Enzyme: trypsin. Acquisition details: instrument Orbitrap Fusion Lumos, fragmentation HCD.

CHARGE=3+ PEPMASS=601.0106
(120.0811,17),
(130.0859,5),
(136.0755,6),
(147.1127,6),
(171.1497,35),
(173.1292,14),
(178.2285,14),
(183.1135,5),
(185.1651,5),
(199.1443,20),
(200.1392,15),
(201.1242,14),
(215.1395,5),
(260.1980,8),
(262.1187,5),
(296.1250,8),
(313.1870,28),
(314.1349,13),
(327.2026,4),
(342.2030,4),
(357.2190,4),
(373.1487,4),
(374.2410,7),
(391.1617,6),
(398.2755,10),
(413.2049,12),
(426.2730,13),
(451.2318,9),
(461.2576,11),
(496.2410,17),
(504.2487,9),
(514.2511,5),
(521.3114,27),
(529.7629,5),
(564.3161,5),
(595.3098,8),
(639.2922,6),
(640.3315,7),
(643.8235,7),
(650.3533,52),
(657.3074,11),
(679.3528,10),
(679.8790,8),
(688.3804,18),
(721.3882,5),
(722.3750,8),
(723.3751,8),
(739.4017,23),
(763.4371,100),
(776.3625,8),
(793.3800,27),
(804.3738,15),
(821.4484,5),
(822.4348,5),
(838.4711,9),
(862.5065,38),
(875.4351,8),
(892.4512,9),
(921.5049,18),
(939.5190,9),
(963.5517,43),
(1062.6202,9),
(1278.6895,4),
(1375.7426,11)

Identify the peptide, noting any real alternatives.
VVNLPSEVTVLEFNIK
Posterior probability: 99%
Close rivals: none found

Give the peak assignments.
* 120.0811 = immonium F
* 130.0859 = y1-NH3
* 147.1127 = y1
* 171.1497 = a2
* 173.1292 = VT-CO internal
* 183.1135 = VT-H2O internal
* 199.1443 = b2
* 201.1242 = VT internal
* 260.1980 = y2
* 262.1187 = FN internal
* 296.1250 = PSE-H2O internal
* 313.1870 = b3
* 314.1349 = PSE internal
* 327.2026 = VNL internal
* 342.2030 = VLE internal
* 357.2190 = y3-NH3
* 374.2410 = y3
* 391.1617 = EFN internal
* 398.2755 = a4
* 413.2049 = PSEV internal
* 426.2730 = b4
* 504.2487 = LEFN internal
* 514.2511 = PSEVT internal
* 521.3114 = y4
* 650.3533 = y5
* 688.3804 = y12²⁺
* 721.3882 = b7-H2O
* 722.3750 = b7-NH3
* 739.4017 = b7
* 763.4371 = y6
* 821.4484 = b8-NH3
* 838.4711 = b8
* 862.5065 = y7
* 921.5049 = b9-H2O
* 939.5190 = b9
* 963.5517 = y8
* 1062.6202 = y9
* 1278.6895 = y11
* 1375.7426 = y12

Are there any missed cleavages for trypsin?
None.

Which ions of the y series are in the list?
y1, y2, y3, y4, y5, y6, y7, y8, y9, y11 and y12.

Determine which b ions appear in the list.
b2, b3, b4, b7, b8 and b9.